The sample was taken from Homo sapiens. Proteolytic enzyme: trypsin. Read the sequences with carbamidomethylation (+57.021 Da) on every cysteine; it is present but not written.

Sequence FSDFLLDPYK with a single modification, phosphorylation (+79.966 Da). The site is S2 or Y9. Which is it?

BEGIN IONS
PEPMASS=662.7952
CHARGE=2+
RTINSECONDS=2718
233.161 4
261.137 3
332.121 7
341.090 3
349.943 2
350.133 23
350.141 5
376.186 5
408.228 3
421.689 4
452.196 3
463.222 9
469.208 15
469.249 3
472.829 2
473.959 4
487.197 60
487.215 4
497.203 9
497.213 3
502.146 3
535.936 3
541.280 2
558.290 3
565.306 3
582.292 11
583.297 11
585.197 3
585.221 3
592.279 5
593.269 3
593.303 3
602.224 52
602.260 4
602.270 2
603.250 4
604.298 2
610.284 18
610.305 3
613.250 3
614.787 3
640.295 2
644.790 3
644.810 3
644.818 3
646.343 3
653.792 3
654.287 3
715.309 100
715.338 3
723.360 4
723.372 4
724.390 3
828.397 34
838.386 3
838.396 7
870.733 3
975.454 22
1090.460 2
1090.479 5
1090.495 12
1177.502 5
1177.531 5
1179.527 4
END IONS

A fit to y3 at 487.197, y4 at 602.224 and y5 at 715.309 is obtained with Y9 and not with S2. With the modification at Y9, the peptide reads FSDFLLDPY[Phospho]K.

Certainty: 0.99
Peaks accounted for:
- b3-H2O, 332.12
- internal PY[Phospho], 341.09
- b3, 350.13
- internal DFL, 376.19
- internal SDFL, 463.22
- a4, 469.21
- y3, 487.20
- b4, 497.20
- a5, 582.29
- y4-NH3, 585.20
- b5-H2O, 592.28
- y4, 602.22
- b5, 610.28
- p-H2O 2+, 653.79
- p-NH3 2+, 654.29
- y5, 715.31
- b6, 723.37
- y6, 828.40
- b7, 838.40
- y7, 975.45
- y8, 1090.48
- y9, 1177.53